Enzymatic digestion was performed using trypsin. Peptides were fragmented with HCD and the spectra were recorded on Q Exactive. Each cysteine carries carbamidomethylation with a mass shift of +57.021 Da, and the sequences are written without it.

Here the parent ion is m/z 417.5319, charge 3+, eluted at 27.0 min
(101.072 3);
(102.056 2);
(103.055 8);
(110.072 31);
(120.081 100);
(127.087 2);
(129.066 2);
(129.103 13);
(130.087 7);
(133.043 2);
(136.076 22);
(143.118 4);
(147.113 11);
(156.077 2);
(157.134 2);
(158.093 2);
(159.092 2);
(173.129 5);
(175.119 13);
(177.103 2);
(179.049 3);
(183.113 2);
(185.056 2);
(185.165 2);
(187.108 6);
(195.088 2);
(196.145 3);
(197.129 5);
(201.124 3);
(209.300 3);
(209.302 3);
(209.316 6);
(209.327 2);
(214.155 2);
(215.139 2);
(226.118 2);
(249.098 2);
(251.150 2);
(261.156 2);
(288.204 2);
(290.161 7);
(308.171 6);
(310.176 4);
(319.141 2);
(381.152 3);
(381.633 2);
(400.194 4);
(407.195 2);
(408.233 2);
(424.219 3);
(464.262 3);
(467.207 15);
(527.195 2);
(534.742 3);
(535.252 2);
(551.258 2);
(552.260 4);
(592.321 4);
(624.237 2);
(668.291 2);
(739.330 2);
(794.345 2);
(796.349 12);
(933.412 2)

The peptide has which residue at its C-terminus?
K, lysine.

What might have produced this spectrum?
  FGLHGADENYK (very high, 99%)

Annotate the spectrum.
y1 (147.11); y2 (310.18); y3 (424.22); y5 (668.29); y6 (739.33); y7 (796.35); y8 (933.41); y8²⁺ (467.21); y10²⁺ (552.26); y1-H2O (129.10); y1-NH3 (130.09); y3-NH3 (407.20); y4-H2O (535.25); a2 (177.10); int(GA-CO) (101.07); int(GA) (129.07); int(HG) (195.09); int(LH) (251.15); int(GLH) (308.17); int(HGAD) (381.15); Imm-E (102.06); Imm-H (110.07); Imm-F (120.08); Imm-Y (136.08)

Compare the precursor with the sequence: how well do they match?
We calculate m/z 417.5315, so the error is +0.9 ppm.

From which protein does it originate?
Fibrinogen C-terminal domain-containing protein (BOX15_Mlig005727g1, A0A267EW76), residues 256 to 266 (shared; other genes: 6).